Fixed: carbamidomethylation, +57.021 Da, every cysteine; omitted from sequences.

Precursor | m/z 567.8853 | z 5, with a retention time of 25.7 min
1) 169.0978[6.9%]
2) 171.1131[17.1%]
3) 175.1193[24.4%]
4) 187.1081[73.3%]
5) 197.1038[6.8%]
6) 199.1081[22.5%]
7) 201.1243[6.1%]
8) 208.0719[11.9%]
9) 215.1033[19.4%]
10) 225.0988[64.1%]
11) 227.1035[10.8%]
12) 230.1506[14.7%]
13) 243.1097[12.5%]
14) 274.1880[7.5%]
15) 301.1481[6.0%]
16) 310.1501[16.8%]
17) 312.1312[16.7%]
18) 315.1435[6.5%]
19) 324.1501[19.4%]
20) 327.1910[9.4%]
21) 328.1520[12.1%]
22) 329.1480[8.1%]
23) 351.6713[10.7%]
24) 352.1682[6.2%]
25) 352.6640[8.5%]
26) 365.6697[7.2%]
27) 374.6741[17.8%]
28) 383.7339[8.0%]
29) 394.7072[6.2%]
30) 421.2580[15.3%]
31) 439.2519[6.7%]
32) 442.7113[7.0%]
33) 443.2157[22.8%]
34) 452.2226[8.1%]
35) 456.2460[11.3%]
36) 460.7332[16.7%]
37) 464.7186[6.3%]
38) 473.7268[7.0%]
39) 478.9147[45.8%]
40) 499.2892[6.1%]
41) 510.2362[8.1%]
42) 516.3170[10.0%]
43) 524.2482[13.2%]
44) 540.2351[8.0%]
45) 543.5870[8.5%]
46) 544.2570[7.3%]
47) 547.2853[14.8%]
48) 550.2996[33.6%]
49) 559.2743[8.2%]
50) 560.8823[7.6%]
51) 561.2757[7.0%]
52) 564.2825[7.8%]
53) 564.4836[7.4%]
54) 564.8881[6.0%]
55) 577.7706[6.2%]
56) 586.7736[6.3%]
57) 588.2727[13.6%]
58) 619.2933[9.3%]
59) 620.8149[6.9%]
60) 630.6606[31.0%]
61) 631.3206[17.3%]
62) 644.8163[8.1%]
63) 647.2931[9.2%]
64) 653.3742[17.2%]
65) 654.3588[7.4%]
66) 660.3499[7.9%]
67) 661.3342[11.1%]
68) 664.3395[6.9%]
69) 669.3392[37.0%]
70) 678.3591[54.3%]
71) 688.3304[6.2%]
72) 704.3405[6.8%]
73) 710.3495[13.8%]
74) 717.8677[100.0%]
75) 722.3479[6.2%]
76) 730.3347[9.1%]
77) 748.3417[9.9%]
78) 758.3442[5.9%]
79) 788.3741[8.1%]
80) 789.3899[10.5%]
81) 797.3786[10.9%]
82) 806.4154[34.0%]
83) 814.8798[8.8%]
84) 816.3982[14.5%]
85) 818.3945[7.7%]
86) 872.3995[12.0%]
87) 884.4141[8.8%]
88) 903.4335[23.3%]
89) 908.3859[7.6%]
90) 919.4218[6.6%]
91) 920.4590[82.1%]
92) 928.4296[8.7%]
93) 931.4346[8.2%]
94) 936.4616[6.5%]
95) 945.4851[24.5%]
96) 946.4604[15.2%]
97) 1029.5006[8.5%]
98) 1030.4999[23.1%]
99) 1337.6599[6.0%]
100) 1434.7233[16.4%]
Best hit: SHSPTHTPTPETKPPTEDELHQQIK
Confidence: 99%
Molecular formula: C122H191N35O43
Bond coverage: 14 of 24
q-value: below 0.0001
Source protein: Regulator of G-protein signaling 7 (Rgs7, O54829)
Residues: 239-263
Residues whose order the peaks leave open: S1-H2, P4-T5, P10-E11, T12-K13, T16-E19, Q22-K25
Marked peaks:
ion	m/z
a2	197.1038
b2	225.0988
b3	312.1312
b6-H2O++	315.1435
b6++	324.1501
y5++	327.1910
int. TPE	328.1520
b7-H2O++	365.6697
b7++	374.6741
y6++	383.7339
y7-H2O++	439.2519
int. PETK	456.2460
b9-H2O++	464.7186
b9++	473.7268
y12+++	478.9147
y4-NH3	499.2892
b5	510.2362
y4	516.3170
int. PPTED	540.2351
prec-H2O^5	564.2825
prec-NH3^5	564.4836
b11-H2O++	577.7706
b11++	586.7736
a6	619.2933
y10++	620.8149
y16+++	630.6606
b6	647.2931
y5	653.3742
y17+++	664.3395
y11++	669.3392
y12++	717.8677
b7-H2O	730.3347
b7	748.3417
b15-H2O++	789.3899
b9-H2O	928.4296
y16++	945.4851
y12	1434.7233

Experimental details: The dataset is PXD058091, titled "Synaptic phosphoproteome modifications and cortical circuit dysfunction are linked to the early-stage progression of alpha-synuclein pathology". The biological material was derived from Mus musculus. Experimental condition: strain: C57; material: sensorimotor cortex homogenate; treatment: alpha-synuclein preformed fibrils; time: 3 months post-injection; extract: phosphopeptide enrichment (PolyMAC). Protease for the digest: trypsin. Spectra were acquired by HCD fragmentation; the instrument was Orbitrap Fusion Lumos.